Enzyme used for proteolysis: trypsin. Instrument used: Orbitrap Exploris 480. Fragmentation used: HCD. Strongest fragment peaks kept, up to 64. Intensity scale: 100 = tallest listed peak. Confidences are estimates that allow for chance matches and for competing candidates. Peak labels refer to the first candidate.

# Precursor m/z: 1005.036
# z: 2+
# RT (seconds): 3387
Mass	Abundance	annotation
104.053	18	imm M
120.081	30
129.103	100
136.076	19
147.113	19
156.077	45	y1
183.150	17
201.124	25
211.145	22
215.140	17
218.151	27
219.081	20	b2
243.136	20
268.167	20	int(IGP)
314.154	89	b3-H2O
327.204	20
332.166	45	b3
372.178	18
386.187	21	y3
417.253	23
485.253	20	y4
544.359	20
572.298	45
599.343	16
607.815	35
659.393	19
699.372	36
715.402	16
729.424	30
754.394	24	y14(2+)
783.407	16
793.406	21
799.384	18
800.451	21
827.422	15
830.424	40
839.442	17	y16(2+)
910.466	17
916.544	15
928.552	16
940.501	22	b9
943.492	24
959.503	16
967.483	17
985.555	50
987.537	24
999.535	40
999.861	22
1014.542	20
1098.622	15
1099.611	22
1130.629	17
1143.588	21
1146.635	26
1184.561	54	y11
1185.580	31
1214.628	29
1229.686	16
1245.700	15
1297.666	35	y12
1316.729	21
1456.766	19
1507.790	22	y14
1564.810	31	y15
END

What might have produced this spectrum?
1) MSLIGPLIDEAEAAIVMVH [0.99]

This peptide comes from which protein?
Conserved hypothetical archaeal protein (MMP0312, Q6M0F9, Methanococcus maripaludis), residues 72 to 90.

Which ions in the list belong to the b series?
b2, b3 and b9.

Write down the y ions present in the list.
y1, y3, y4, y11, y12, y14, y15 and y16.

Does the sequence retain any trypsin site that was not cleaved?
None.